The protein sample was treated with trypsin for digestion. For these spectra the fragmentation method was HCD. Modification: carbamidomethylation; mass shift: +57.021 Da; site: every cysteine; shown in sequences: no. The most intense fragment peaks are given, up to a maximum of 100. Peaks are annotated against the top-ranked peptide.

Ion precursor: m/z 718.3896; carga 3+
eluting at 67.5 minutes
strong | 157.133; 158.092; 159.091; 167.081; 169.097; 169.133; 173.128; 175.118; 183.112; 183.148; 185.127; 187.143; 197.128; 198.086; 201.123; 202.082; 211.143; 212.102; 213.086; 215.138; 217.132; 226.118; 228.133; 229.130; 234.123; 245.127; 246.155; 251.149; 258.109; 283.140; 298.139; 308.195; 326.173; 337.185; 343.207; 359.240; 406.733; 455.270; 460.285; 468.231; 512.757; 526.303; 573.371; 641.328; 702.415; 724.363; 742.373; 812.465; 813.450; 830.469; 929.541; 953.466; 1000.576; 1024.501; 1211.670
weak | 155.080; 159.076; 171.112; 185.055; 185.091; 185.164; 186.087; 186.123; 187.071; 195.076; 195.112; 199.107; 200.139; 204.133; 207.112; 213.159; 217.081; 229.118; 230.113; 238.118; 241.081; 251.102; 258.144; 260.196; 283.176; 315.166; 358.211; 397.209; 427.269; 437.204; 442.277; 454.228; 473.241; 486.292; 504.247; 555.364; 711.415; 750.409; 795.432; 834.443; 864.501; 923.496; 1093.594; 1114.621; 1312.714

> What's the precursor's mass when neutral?
2152.147 Da; that is (m/z − 1.00728) times 3.

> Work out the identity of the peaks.
* 175.12 = y1
* 246.16 = y2
* 359.24 = y3
* 460.29 = y4
* 573.37 = y5
* 702.42 = y6
* 830.47 = y7
* 929.54 = y8
* 1000.58 = y9
* 1114.62 = y10
* 1211.67 = y11
* 1312.71 = y12
* 201.12 = b2
* 158.09 = y1-NH3
* 229.13 = y2-NH3
* 442.28 = y4-H2O
* 555.36 = y5-H2O
* 812.47 = y7-H2O
* 813.45 = y7-NH3
* 406.73 = y7-H2O++
* 183.11 = b2-H2O
* 173.13 = a2
* 283.14 = int PNA
* 308.20 = int LPP
* 358.21 = int PLF
* 526.30 = int PPLFA
* 641.33 = int PPLFAD

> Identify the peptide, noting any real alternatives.
SLPPLFADTPNAVQELTIAR (prob. 0.99)

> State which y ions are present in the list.
y1, y2, y3, y4, y5, y6, y7, y8, y9, y10, y11 and y12.

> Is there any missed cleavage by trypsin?
No.

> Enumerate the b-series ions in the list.
b2.